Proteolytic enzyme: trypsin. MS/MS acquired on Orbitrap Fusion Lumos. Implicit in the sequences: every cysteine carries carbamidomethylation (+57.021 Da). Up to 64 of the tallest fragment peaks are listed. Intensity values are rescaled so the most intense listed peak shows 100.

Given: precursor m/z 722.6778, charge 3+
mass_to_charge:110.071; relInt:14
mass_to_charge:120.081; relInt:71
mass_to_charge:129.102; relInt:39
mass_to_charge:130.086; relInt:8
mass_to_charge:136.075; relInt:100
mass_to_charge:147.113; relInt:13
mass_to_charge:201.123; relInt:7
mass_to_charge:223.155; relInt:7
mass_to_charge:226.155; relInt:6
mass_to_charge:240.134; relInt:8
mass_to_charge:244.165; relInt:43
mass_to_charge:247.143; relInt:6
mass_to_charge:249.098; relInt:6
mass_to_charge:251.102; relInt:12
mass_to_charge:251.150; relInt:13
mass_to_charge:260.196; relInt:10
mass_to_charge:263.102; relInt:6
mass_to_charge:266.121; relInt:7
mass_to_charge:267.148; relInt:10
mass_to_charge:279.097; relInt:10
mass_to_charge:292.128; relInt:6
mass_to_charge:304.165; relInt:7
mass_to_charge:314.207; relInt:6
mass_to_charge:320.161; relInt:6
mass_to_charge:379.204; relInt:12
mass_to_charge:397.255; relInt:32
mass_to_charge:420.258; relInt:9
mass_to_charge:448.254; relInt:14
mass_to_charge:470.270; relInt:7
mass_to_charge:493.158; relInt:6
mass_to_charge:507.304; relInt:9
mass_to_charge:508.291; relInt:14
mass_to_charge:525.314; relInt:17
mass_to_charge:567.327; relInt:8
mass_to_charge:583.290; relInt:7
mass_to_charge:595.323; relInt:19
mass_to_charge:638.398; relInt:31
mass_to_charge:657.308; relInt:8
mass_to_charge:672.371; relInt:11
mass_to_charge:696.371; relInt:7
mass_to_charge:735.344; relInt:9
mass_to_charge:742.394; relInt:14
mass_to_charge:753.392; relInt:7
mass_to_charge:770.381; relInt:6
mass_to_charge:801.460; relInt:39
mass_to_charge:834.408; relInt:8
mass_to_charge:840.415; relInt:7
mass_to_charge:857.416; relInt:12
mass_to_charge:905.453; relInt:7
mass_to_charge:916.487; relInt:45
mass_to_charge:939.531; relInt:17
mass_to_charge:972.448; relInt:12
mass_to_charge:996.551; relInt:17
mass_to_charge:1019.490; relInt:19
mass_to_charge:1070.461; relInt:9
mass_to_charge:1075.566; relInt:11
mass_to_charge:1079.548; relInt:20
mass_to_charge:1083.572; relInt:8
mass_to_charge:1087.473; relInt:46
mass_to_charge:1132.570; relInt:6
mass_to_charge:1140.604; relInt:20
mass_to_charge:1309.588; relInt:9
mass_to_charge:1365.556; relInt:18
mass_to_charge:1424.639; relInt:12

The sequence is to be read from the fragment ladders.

Since the precursor at m/z 722.6778 has charge 3+, its neutral mass is 2165.012 Da.

Starting from water plus a proton (19.018), the y series reads from the C-terminus:
y1 147.113: +128.095 = K
y2 260.196: +113.083 = L/I
y3 397.255: +137.059 = H
y4 525.314: +128.059 = Q
y5 638.398: +113.084 = L/I
y6 801.460: +163.062 = Y
y7 916.487: +115.027 = D
y8 1079.548: +163.061 = Y
y 1424.639: +345.091 = a gap of unknown composition
What remains between the final y ion and the whole peptide (MH+)? 741.38 = a gap of unknown composition

b series, read from the N-terminus, beginning at a proton (1.007):
b 448.254: +447.247 = a gap of unknown composition
b 595.323: +147.069 = F
b 742.394: +147.071 = F
b 857.416: +115.022 = D
b 972.448: +115.032 = D
b 1087.473: +115.025 = D
b 1365.556: +278.083 = a gap that could be D + Y, or M + M(+15.99)

These steps get as far as {447.247}FFDDDYDYLQHLK, leaving the gaps open. Each L may be isoleucine.

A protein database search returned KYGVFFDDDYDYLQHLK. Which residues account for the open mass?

- KYGV: calculated 447.248, observed 447.247
Total: 2165.011 Da calculated, 2165.012 Da from the precursor.

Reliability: confident, 99%
What each peak is:
110.071	imm(H)
120.081	imm(F)
129.102	y1-H2O
130.086	y1-NH3
136.075	imm(Y)
147.113	y1
223.155	HL-CO internal
247.143	VF internal
251.102	DY-CO internal
251.150	HL internal
260.196	y2
263.102	FD internal
279.097	DY internal
304.165	GVF internal
320.161	YGV internal
397.255	y3
420.258	a4
448.254	b4
493.158	FDDD internal
507.304	y4-H2O
508.291	y4-NH3
525.314	y4
567.327	a5
595.323	b5
638.398	y5
742.394	b6
801.460	y6
857.416	b7
916.487	y7
972.448	b8
1079.548	y8
1087.473	b9
1365.556	b11
1424.639	y11